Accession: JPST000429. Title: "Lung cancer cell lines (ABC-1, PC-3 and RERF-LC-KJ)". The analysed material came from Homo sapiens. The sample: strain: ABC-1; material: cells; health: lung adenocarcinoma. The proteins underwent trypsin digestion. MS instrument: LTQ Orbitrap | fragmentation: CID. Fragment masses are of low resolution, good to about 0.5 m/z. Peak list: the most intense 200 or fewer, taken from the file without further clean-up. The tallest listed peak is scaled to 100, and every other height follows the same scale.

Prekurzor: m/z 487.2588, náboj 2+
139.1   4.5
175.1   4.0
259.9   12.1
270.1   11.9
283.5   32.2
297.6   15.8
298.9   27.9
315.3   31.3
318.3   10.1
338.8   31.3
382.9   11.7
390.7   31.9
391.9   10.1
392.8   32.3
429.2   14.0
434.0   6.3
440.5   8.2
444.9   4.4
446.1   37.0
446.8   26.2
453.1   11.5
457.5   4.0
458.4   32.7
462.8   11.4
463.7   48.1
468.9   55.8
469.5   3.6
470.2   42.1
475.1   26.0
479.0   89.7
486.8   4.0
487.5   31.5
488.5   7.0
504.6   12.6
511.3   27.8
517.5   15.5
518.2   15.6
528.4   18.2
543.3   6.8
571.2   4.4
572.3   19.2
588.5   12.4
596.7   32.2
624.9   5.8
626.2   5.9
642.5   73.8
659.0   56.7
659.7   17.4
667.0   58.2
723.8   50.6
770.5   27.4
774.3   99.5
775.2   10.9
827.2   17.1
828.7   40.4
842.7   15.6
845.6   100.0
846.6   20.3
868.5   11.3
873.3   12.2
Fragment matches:
- y4, 446.1
- y5 +A, 517.5
- y6 +A, 588.5
- y7 +A, 659.7
- y8 +D, 774.3
- y9 +A, 845.6
- b3 +KAD, 315.3
- b5 +AA, 457.5
- b6 +A, 528.4
- b7 +N, 642.5
- b8 +Q, 770.5
- b6-NH3, 511.3
- y8 13C, 775.2
- y9 13C, 846.6
Best candidate: KADAAANQGK
Chance of being right: 0.99
Molecular formula: C39H68N14O15; Calculated mass: 972.4989 Da; Precursor mass error: +4.3 ppm; Share of listed intensity explained: 33%; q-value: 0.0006; Organism: Homo sapiens; Observed mass: 972.503 Da; Residues whose order the peaks leave open: G9-K10